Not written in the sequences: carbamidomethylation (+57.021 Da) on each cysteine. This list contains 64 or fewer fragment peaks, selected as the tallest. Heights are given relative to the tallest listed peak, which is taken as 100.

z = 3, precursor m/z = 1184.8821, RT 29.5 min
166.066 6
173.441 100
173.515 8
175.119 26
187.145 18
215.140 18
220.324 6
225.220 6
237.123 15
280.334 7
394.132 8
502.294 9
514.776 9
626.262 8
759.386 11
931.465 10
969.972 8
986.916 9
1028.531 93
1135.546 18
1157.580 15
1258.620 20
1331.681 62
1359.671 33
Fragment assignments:
- 175.119: y1 +R
- 502.294: y4 +VLD
- 759.386: y6 +QE
- 1028.531: y9 +PAT
- 514.776: y9²⁺
- 1157.580: y10 +E
- 1258.620: y11 +T
- 1359.671: y12 +T
- 969.972: y17²⁺
- 215.140: b2 +LT
- 187.145: a2
Ranking:
  LTYDDSTNEFVITDHDNNVTTEPATQEVLDR - very likely, 90%
PTMs: none; Elemental formula: C150H230N40O60; Calculated monoisotopic mass: 3551.6176 Da; Share of listed intensity explained: 50%; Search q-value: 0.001; From protein: C4-dicarboxylate anaerobic carrier (HMPREF0397_1069, D5RCY4); Protein positions: 40-70; Protein's organism: Fusobacterium nucleatum; Order taken from the database: L1-T2, Y3-D14, H15-V19, P23-T25, Q26-E27, V28-D30

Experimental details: The sample was prepared from Fusobacterium nucleatum subsp. nucleatum ATCC 23726. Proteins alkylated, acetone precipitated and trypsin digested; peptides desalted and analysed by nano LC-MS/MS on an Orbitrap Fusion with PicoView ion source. Sample details: strain: ATCC 23726. Proteins were proteolysed with trypsin. Acquired on Orbitrap Fusion with HCD.